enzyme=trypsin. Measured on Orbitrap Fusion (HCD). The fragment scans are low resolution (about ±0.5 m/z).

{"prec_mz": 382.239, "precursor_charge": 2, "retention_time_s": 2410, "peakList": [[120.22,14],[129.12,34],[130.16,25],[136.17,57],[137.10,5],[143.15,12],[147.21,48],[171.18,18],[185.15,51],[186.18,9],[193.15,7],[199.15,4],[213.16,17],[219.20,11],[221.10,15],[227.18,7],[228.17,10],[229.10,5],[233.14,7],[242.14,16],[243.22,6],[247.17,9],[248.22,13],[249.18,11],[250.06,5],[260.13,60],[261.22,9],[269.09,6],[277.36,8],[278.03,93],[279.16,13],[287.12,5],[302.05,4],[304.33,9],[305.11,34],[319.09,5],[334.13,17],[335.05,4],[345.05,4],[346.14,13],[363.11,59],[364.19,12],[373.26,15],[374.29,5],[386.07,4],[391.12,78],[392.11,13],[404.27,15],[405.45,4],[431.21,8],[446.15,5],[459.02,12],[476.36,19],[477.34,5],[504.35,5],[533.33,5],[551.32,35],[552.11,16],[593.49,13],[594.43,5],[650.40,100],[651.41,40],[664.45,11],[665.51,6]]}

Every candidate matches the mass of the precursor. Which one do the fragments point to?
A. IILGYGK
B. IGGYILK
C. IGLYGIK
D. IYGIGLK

Which one? B, IGGYILK. In terms of matched b and y ions, the counts are 4 for A, 10 for B, 6 for C and 6 for D.

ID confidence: secure
Peak annotations:
129.12 y1-H2O
136.17 immonium Y
143.15 a2
147.21 y1
171.18 b2
228.17 b3
242.14 y2-H2O
260.13 y2
391.12 b4
392.11 b4 iso1
504.35 b5
593.49 y5
594.43 y5 iso1
650.40 y6
651.41 y6 iso1